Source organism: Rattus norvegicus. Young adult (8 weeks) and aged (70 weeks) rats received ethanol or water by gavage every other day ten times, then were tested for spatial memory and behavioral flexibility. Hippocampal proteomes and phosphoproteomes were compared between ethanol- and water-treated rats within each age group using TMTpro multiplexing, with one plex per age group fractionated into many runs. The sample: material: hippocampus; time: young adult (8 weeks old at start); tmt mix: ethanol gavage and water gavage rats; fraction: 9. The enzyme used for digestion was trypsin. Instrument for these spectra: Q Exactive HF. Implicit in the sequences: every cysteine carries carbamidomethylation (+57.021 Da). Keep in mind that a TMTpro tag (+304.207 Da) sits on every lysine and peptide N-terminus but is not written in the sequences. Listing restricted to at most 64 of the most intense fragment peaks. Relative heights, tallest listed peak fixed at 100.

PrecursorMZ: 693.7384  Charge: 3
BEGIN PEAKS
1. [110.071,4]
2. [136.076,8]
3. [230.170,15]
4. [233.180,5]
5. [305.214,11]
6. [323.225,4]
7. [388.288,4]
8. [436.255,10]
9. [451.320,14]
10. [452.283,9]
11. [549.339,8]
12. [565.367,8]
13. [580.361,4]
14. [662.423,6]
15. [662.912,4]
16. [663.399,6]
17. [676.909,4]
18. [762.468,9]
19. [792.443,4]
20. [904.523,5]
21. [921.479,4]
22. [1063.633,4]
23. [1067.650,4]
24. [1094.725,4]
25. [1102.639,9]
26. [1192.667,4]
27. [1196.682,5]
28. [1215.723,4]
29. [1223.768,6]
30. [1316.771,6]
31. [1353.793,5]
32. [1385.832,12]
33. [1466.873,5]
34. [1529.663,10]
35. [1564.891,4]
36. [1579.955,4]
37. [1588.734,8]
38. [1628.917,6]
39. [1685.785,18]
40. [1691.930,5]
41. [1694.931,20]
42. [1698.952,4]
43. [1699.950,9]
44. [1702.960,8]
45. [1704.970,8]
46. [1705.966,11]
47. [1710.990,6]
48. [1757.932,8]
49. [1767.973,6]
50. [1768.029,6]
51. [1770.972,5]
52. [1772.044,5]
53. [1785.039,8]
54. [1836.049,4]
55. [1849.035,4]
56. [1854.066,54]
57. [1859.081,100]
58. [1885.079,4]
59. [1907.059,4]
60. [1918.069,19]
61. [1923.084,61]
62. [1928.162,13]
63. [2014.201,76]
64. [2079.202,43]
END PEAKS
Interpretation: MILKEEM[+15.9949]EK - probable, 90%
Modifications: oxidation on M7; Chemical formula: C73[13C]21H162N14[15N]6O26S2; Calculated mass: 2078.1937 Da; Mass error: -0.2 ppm; Neutral mass: 2078.193 Da; Order not shown by the fragments: none
Matched peaks:
m/z 451.32: y1
m/z 580.36: y2
m/z 436.26: b1
m/z 549.34: b2
m/z 662.42: b3
m/z 1094.73: b4
m/z 1223.77: b5
m/z 676.91: b6++
m/z 663.40: y3-CH4SO
m/z 792.44: y4-CH4SO
m/z 921.48: y5-CH4SO
m/z 1353.79: y6-CH4SO
m/z 1466.87: y7-CH4SO
m/z 1579.96: y8-CH4SO
m/z 1564.89: b8-CH4SO
m/z 2079.20: precursor
m/z 305.21: tag ion